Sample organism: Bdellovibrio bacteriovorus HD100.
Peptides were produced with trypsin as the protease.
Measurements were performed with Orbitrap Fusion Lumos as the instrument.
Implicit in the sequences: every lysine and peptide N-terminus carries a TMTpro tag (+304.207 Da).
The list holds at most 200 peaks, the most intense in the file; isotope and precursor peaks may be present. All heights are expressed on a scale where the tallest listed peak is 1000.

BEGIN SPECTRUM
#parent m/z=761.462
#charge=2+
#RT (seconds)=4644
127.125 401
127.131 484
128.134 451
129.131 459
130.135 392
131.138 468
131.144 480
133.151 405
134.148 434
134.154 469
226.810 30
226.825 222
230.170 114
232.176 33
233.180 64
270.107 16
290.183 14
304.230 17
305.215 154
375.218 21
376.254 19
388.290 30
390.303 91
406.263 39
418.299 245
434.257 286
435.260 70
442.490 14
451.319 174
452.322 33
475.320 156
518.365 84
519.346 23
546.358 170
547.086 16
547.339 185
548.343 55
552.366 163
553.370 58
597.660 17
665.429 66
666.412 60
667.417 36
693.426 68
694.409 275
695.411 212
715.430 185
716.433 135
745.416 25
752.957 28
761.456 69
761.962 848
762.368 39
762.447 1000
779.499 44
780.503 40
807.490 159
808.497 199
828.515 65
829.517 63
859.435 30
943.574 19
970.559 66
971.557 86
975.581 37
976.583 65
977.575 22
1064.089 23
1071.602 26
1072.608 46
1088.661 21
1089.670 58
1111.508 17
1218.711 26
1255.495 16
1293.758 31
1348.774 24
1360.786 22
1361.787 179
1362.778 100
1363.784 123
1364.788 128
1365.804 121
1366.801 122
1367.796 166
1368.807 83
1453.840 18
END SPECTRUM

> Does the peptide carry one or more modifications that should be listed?
No, nothing to report.

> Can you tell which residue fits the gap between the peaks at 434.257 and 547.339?
They sit 113.082 apart, and that matches leucine or isoleucine (L/I) (residue mass 113.084).

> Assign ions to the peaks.
451.319  y1
552.366  y2
715.430  y3
828.515  y4
975.581  y5
1088.661  y6
434.257  b1
547.339  b2
694.409  b3
807.490  b4
970.559  b5
1071.602  b6
406.263  a1
519.346  a2
666.412  a3
779.499  a4
761.456  precursor(2+)
305.215  intact tag
127.125  reporter ion
127.131  reporter ion
128.134  reporter ion
129.131  reporter ion
130.135  reporter ion
131.138  reporter ion
131.144  reporter ion
133.151  reporter ion
134.148  reporter ion
134.154  reporter ion
435.260  b1 iso1
452.322  y1 iso1
548.343  b2 iso1
553.370  y2 iso1
667.417  a3 iso1
695.411  b3 iso1
716.433  y3 iso1
780.503  a4 iso1
829.517  y4 iso1

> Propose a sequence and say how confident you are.
ELFIYTK
Estimated confidence: high

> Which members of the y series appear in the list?
y1, y2, y3, y4, y5 and y6.

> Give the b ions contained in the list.
b1, b2, b3, b4, b5 and b6.

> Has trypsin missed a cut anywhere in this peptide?
The peptide contains none.